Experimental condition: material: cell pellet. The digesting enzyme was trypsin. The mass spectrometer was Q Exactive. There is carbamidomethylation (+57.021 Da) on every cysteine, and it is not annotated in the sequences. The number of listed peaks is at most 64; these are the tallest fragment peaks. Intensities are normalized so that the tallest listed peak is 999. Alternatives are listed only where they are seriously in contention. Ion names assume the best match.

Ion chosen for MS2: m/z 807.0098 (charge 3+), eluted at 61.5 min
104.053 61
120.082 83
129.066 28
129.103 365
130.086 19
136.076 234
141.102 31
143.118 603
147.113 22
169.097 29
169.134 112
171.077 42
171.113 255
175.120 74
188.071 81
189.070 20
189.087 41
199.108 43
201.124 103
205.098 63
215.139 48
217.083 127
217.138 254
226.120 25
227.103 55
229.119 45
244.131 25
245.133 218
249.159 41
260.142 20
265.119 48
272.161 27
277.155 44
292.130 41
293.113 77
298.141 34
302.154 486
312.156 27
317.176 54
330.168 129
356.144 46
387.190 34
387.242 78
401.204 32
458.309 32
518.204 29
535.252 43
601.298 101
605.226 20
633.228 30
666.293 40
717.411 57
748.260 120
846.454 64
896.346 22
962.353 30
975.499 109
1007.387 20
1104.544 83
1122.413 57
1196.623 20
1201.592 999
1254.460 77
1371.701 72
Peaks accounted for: a2 (143.118) | b2 (171.113) | imm Y (136.076) | int. TDL (330.168) | y1 (205.098) | imm M (104.053) | y4 (535.252) | y2 (292.130) | y5 (666.293) | b4 (387.190) | int. DMRD (518.204) | b3 (272.161) | int. TDL-H2O (312.156) | y7 (896.346)
Leading candidate: AVTDLYEVDMRDDDDMKDSW, probability 90%
Mass error: +3.5 ppm; Bond coverage: 8 of 19; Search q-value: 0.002; Protein: Flagellar filament outer layer protein FlaA (HMPREF9195_00015, A0AA87NS52); Location: 227-246; Stretches of unproven order: A1-V2, L5-D13, K17-D18